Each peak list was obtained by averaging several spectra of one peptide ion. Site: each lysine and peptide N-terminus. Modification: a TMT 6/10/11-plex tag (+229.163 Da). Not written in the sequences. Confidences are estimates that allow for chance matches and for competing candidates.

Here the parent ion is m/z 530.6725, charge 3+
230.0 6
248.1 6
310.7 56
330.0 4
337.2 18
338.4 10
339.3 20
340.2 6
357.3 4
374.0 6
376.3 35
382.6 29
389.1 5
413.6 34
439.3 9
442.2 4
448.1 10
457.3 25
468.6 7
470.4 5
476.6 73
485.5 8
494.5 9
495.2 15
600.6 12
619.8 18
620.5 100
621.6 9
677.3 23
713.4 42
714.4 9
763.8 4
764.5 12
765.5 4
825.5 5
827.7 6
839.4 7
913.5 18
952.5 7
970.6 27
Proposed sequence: SGLLLISGPFK
Confidence: almost certain
Monoisotopic mass: 1588.9958 Da
Bond coverage: 5 of 10
Explained peaks:
230.0 6 n/a
248.1 6 n/a
310.7 56 y3++
330.0 4 n/a
337.2 18 n/a
338.4 10 n/a
339.3 20 y4++
340.2 6 n/a
357.3 4 n/a
374.0 6 n/a
376.3 35 y1
382.6 29 y5++
389.1 5 n/a
413.6 34 b6++
439.3 9 y6++
442.2 4 n/a
448.1 10 n/a
457.3 25 b7++
468.6 7 n/a
470.4 5 n/a
476.6 73 n/a
485.5 8 n/a
494.5 9 n/a
495.2 15 n/a
600.6 12 b4 or y9-NH3++
619.8 18 n/a
620.5 100 y3
621.6 9 y3 M+1
677.3 23 y4
713.4 42 b5
714.4 9 b5 M+1
763.8 4 n/a
764.5 12 y5
765.5 4 y5 M+1
825.5 5 n/a
827.7 6 n/a
839.4 7 n/a
913.5 18 b7
952.5 7 n/a
970.6 27 b8

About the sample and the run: Species: Zea mays. Fragmentation type: CID. MS2 resolution: low (0.5 m/z tolerance).